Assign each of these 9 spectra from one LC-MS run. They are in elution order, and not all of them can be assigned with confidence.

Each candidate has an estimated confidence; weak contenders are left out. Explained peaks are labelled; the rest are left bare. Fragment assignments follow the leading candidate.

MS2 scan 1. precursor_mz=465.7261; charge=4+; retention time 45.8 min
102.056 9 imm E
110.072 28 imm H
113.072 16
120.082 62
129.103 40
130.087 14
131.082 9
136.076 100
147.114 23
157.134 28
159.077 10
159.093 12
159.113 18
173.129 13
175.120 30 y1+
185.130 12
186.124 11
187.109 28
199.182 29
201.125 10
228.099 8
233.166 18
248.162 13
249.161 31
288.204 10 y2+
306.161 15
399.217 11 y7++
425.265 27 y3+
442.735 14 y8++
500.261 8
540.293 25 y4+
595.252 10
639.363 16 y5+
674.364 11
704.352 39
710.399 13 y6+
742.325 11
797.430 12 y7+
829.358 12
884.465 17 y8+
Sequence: C(cam)KGEAGTGDVSSAVDHIR isolated at M+1 - 0.90

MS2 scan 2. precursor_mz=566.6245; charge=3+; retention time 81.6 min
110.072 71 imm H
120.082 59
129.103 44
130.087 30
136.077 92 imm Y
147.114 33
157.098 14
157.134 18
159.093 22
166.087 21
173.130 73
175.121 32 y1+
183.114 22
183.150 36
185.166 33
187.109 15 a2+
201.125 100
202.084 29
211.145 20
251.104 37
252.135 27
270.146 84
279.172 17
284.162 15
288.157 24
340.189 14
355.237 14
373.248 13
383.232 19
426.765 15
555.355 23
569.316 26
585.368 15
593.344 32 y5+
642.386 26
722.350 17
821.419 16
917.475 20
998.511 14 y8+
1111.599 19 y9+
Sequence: VDYAHLQNYGVYVR isolated at M+1 - 0.55

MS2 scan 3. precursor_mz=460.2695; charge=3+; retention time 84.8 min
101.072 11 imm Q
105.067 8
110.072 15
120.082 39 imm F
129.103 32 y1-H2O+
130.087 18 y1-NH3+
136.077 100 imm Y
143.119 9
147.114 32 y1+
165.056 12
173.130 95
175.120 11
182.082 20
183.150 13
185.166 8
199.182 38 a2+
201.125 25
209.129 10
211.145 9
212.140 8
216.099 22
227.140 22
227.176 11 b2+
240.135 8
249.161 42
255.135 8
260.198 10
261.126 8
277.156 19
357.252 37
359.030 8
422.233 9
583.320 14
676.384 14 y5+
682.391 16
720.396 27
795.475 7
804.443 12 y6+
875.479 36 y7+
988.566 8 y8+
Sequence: LLYLAQFRPEK isolated at M+1 - 0.99

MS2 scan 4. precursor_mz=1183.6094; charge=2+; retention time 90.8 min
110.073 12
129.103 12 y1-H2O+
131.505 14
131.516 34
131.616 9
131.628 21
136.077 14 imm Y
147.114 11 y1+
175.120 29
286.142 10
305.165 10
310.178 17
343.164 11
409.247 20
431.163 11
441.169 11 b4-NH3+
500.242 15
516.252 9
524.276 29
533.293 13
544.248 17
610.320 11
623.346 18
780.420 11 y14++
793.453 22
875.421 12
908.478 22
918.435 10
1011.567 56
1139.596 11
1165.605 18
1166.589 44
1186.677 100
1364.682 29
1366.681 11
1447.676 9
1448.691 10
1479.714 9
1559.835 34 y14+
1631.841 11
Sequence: QAEEYLAPQNVGDYVIRPSSK isolated at M+2 - 0.30 / FEIGDEILRPSSFIEQEIDK isolated at M+1 - 0.05
More than one sequence is compatible with the scan.

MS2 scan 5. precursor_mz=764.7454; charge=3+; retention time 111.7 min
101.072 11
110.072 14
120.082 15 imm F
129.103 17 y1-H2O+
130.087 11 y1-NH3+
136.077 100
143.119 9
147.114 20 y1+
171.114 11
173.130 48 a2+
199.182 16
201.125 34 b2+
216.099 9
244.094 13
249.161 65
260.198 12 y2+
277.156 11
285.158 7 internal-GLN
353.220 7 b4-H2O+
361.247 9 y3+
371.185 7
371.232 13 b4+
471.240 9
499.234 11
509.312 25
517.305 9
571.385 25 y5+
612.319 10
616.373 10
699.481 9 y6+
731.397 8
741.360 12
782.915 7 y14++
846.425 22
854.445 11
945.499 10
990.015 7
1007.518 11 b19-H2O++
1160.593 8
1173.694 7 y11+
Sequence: SLIGLNEFDESSNSVKPITIK isolated at M+1 - 0.60 / SLIGLN(deam)EFDESSNSVKPITIK - 0.30
Deamidation and a 13C precursor both add about 1 Da.

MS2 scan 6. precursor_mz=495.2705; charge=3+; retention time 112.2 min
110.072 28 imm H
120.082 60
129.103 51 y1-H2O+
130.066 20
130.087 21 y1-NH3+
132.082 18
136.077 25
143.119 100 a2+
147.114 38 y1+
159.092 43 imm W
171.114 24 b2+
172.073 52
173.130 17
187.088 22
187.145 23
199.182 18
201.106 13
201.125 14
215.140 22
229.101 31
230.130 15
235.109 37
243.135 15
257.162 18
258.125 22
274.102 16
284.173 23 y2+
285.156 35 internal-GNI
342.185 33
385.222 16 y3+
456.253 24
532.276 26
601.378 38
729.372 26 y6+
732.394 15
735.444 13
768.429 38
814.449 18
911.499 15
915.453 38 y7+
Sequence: AVGNIIWSAWTHK isolated at M+1 - 0.98

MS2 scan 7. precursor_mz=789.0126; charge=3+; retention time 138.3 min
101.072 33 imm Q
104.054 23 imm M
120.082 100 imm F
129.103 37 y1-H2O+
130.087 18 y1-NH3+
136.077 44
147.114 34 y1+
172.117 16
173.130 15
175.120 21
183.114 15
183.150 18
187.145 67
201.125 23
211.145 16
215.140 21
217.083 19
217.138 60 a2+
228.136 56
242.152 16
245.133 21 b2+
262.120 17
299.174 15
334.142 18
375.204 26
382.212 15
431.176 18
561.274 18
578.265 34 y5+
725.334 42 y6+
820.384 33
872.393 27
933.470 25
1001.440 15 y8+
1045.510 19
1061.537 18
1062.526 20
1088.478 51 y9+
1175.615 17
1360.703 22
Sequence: MLNDSDNAQSSISEFFGNMEK isolated at M+1 - 0.85

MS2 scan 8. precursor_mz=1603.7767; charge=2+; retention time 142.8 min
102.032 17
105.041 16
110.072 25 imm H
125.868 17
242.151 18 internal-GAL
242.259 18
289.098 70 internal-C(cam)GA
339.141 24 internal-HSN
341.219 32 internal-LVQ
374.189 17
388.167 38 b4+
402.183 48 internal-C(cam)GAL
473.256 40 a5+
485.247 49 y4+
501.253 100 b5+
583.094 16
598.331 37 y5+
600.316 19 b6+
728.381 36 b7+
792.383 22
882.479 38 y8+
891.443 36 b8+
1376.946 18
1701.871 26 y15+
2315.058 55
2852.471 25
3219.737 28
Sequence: VC(cam)GALVQYPDTN(deam)GEITDFTEIGNILHSNK - 0.85

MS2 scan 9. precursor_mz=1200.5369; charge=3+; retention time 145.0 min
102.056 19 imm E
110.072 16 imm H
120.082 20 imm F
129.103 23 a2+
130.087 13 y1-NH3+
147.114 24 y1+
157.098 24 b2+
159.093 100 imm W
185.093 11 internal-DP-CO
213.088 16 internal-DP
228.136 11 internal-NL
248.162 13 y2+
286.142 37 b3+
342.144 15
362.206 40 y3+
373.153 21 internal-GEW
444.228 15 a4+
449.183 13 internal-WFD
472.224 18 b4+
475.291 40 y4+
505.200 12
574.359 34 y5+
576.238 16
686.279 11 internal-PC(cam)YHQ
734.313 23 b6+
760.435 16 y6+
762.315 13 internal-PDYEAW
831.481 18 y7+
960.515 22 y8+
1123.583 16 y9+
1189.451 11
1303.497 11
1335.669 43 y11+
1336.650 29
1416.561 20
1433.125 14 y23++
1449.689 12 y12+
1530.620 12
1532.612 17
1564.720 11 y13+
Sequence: VGEWFDPC(cam)YHQLC(cam)DNLDNPDYEAWVINTK isolated at M+1 - 0.98

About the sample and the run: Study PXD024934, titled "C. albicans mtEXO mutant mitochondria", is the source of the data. The sample was prepared from Candida albicans. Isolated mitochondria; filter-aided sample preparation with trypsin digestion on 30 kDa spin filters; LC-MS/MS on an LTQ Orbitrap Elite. Sample conditions: material: isolated mitochondria; extract: FASP trypsin digest. For digestion, trypsin was used. Run on LTQ Orbitrap Elite, fragmented with HCD.